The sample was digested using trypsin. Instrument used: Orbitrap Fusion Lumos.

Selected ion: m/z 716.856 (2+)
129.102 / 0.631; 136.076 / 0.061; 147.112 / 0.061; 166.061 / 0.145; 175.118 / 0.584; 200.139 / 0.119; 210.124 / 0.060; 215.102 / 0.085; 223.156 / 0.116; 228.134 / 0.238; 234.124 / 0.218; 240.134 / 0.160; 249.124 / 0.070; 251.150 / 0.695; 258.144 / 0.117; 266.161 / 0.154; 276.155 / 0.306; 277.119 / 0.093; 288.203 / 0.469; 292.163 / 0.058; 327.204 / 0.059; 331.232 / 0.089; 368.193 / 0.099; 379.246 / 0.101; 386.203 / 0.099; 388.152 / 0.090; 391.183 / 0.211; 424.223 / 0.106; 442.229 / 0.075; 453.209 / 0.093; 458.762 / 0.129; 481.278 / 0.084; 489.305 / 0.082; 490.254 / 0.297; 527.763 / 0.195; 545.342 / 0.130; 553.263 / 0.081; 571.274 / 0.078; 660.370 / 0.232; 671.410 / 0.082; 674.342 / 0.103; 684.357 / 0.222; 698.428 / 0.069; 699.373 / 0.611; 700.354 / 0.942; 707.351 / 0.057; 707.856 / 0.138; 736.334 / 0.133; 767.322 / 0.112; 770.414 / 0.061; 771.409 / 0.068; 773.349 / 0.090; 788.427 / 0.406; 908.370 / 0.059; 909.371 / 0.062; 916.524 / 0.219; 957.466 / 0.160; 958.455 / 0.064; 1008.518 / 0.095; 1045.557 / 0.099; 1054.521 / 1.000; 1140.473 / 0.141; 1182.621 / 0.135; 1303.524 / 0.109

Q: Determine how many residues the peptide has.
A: It has 11 residues.

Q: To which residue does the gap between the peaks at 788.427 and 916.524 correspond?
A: The match is lysine (K): gap 128.097, residue mass 128.095.

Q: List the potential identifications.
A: [Gln->pyro-Glu]-QEFEKQDELKR
Match confidence: 99%

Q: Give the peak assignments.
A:
y1 175.118
y6 788.427
y5 660.370
y7 916.524
precursor-H2O²⁺ 707.856
y4 545.342
y7²⁺ 458.762
y6-NH3²⁺ 386.203
y8 1045.557
b3 388.152
b6 773.349
y6-H2O 770.414

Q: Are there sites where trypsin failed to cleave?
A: The sequence shows 2: after K5 and K10.

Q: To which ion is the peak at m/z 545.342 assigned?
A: The peak at m/z 545.342 is y4: the last 4 residues (ELKR), charge 1+.

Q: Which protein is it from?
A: Cullin-associated NEDD8-dissociated protein 2 (CAND2, O75155), residues 1169 to 1179 (not unique: other genes encoding it, 1).

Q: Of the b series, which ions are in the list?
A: b3 and b6.